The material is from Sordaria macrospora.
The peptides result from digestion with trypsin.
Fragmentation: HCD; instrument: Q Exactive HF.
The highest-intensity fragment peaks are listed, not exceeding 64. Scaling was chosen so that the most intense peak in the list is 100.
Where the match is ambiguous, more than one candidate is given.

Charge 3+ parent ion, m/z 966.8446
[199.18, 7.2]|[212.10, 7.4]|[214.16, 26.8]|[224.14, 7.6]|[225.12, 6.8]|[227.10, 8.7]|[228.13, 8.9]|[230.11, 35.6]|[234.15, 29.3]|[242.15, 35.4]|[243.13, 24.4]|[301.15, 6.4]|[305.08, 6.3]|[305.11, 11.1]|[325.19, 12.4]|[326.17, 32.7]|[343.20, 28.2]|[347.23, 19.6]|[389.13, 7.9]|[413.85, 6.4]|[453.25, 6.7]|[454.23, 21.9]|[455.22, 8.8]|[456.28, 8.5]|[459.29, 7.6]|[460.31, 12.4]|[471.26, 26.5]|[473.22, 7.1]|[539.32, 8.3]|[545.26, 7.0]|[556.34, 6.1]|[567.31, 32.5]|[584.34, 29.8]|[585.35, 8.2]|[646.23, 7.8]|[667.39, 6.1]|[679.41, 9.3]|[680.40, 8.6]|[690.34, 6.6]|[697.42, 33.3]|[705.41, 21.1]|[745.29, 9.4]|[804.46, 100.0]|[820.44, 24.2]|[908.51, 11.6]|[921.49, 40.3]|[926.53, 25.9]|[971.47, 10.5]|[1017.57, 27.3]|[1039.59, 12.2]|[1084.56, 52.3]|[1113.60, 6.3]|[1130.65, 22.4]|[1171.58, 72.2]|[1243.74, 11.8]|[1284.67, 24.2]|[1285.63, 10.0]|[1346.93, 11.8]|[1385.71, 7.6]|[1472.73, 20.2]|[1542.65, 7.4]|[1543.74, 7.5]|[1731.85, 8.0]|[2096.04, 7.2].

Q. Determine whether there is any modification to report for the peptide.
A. Nope.

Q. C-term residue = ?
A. Lysine (K).

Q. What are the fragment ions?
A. 234.15 y2 | 347.23 y3 | 460.31 y4 | 705.41 y7 | 820.44 y8 | 921.49 y9 | 1084.56 y10 | 1171.58 y11 | 1284.67 y12 | 1385.71 y13 | 1472.73 y14 | 1731.85 y17 | 242.15 b2 | 343.20 b3 | 471.26 b4 | 584.34 b5 | 697.42 b6 | 926.53 b8 | 224.14 b2-H2O | 225.12 b2-NH3 | 325.19 b3-H2O | 326.17 b3-NH3 | 453.25 b4-H2O | 454.23 b4-NH3 | 567.31 b5-NH3 | 679.41 b6-H2O | 680.40 b6-NH3 | 908.51 b8-H2O | 214.16 a2 | 556.34 a5 | 212.10 TQ-H2O internal | 230.11 TQ internal | 456.28 LTQI internal

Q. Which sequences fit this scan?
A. QLTQILTQLQTSASTLSYTDSSALLSK
Probability correct: 90%
Runners-up: nothing close

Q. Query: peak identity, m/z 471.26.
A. Peak at m/z 471.26, assigned b4: the first 4 residues (QLTQ), charge 1+.

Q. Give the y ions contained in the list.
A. y2, y3, y4, y7, y8, y9, y10, y11, y12, y13, y14 and y17.

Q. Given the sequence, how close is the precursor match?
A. Error -3.9 ppm vs. calculated m/z 966.8484.